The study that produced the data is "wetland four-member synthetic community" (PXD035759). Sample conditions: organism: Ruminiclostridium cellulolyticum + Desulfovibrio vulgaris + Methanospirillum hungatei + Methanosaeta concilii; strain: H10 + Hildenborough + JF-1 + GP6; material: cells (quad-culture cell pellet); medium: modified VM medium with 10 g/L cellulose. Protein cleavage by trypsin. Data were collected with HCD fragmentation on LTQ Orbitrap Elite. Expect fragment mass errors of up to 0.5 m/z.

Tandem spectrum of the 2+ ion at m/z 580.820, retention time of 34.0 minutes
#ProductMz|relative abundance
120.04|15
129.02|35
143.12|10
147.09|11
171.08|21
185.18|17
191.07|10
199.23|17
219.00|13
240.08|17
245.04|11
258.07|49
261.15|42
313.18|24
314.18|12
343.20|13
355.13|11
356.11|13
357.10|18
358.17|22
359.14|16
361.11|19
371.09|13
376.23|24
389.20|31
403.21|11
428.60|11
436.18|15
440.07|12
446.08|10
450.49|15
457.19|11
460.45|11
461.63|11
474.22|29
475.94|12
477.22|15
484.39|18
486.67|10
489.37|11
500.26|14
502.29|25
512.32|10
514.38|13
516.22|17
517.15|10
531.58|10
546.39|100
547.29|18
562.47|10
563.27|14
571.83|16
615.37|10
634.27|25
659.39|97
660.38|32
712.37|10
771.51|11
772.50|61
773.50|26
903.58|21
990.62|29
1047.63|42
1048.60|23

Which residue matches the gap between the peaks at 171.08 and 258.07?
The gap comes to 86.99. The residue that fits is serine (S), residue mass 87.03.

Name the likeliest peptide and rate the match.
LGSMIIGIDNK, probability 99%

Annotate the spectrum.
- 143.12: a2
- 147.09: y1
- 171.08: b2
- 240.08: b3-H2O
- 258.07: b3
- 261.15: y2
- 358.17: y3-H2O
- 376.23: y3
- 389.20: b4
- 484.39: b5-H2O
- 489.37: y4
- 502.29: b5
- 546.39: y5
- 547.29: y5 isotope
- 571.83: precursor-H2O 2+
- 615.37: b6
- 659.39: y6
- 660.38: y6 isotope
- 772.50: y7
- 773.50: y7 isotope
- 903.58: y8
- 990.62: y9
- 1047.63: y10
- 1048.60: y10 isotope

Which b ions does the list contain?
b2, b3, b4, b5 and b6.

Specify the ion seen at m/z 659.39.
m/z 659.39 is labelled y6, which refers to the last 6 residues (IGIDNK), charge 1+.